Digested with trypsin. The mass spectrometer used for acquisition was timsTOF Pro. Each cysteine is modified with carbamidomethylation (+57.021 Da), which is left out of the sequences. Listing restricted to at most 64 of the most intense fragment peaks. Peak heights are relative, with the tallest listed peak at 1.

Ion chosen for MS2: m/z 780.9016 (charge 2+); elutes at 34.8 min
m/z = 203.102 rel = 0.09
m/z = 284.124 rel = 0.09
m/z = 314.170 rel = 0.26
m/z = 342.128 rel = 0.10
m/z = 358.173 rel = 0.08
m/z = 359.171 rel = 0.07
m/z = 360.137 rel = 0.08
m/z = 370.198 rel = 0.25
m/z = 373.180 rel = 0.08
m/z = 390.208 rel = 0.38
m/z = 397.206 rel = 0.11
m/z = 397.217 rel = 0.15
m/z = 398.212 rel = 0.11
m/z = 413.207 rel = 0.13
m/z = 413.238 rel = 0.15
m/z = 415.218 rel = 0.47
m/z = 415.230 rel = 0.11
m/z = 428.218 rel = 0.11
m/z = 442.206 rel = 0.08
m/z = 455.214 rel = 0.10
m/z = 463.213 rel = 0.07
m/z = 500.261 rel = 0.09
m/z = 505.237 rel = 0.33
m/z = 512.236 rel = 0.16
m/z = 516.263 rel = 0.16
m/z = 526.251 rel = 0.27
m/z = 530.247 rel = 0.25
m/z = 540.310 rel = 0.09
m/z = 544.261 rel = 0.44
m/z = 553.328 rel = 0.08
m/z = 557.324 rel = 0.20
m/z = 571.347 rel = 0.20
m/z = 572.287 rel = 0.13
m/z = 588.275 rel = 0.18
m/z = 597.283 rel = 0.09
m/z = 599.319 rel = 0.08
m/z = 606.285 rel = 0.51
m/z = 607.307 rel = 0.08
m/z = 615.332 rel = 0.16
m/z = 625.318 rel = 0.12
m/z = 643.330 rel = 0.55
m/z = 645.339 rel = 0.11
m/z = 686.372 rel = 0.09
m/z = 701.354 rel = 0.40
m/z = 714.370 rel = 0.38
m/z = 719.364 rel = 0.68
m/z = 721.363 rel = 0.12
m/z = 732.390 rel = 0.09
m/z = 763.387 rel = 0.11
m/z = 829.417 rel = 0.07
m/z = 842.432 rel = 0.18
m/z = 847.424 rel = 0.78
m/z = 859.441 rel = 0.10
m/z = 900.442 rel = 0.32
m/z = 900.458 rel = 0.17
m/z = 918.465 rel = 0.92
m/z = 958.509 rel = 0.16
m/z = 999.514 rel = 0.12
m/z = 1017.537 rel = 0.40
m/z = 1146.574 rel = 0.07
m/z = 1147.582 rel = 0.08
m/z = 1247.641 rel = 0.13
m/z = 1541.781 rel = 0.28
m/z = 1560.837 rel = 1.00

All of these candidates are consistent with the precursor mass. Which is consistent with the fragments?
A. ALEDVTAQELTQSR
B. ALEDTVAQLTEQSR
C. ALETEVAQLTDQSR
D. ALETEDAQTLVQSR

The answer is C, ALETEVAQLTDQSR.

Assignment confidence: almost certain
Ion assignments: 390.208 y(3); 505.237 y(4); 606.285 y(5); 719.364 y(6); 847.424 y(7); 918.465 y(8); 1017.537 y(9); 1146.574 y(10); 1247.641 y(11); 314.170 b(3); 415.218 b(4); 544.261 b(5); 643.330 b(6); 714.370 b(7); 842.432 b(8); 373.180 y(3)-NH3; 588.275 y(5)-H2O; 701.354 y(6)-H2O; 829.417 y(7)-H2O; 900.458 y(8)-H2O; 999.514 y(9)-H2O; 500.261 y(9)-H2O++; 397.206 b(4)-H2O; 526.251 b(5)-H2O; 625.318 b(6)-H2O; 516.263 a(5); 615.332 a(6); 686.372 a(7); 342.128 internal-ETE-H2O; 360.137 internal-ETE; 428.218 internal-EVAQ; 1147.582 y(10) iso1